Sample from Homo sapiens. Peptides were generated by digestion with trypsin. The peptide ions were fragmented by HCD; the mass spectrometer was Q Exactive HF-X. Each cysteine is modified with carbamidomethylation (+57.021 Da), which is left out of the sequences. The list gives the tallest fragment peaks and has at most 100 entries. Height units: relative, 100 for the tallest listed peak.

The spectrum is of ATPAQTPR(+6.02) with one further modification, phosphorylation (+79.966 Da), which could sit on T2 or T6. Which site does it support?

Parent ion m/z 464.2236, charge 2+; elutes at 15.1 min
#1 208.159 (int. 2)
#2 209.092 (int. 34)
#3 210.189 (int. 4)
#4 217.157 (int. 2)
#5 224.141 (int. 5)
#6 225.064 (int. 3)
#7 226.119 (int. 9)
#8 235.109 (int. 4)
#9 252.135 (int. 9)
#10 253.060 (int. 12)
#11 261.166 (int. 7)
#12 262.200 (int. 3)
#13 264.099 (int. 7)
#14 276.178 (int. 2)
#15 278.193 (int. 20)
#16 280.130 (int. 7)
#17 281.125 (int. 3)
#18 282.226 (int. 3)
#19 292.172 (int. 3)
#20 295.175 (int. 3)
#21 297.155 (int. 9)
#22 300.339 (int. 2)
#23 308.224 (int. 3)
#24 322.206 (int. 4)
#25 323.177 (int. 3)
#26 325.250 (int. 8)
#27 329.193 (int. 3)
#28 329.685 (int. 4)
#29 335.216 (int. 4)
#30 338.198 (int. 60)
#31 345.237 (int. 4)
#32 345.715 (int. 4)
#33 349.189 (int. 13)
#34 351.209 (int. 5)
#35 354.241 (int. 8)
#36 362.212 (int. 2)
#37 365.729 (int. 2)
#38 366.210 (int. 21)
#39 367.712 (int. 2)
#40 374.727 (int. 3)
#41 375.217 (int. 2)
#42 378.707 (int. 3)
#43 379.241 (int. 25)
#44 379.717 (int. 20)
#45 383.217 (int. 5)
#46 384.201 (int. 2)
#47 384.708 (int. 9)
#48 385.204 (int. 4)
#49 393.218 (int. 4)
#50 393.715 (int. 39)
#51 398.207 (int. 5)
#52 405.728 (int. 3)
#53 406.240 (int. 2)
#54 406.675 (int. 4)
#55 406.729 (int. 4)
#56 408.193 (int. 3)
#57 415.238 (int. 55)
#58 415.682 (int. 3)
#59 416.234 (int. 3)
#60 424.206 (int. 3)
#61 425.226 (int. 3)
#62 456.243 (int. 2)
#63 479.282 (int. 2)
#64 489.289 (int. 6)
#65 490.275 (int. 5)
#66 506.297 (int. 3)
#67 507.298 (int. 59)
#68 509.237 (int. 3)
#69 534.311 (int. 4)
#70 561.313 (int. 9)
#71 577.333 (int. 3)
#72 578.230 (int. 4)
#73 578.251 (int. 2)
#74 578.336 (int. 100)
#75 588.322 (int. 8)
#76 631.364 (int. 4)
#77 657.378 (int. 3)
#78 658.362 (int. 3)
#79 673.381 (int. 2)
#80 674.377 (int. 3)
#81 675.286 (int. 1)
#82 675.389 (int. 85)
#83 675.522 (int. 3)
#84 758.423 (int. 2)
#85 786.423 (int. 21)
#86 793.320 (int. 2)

The fragment evidence, y6++ at 338.198, y5 at 578.336 and y6 at 675.389, agrees with T2 but not with T6. Answer: T2 (AT(+79.97)PAQTPR(+6.02)).

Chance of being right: 0.99
Matched peaks:
a2: 225.064
b3-H3PO4: 252.135
b2: 253.060
y2-NH3: 261.166
y2: 278.193
int PAQ: 297.155
y6-H2O++: 329.193
y6-NH3++: 329.685
y6++: 338.198
y3-NH3: 362.212
y3: 379.241
y7-H3PO4++: 379.717
int PAQT: 398.207
parent-H3PO4++: 415.238
y4-H2O: 489.289
y4-NH3: 490.275
y4: 507.298
y5-NH3: 561.313
y5: 578.336
y6-H2O: 657.378
y6-NH3: 658.362
y6: 675.389
y7-H3PO4: 758.423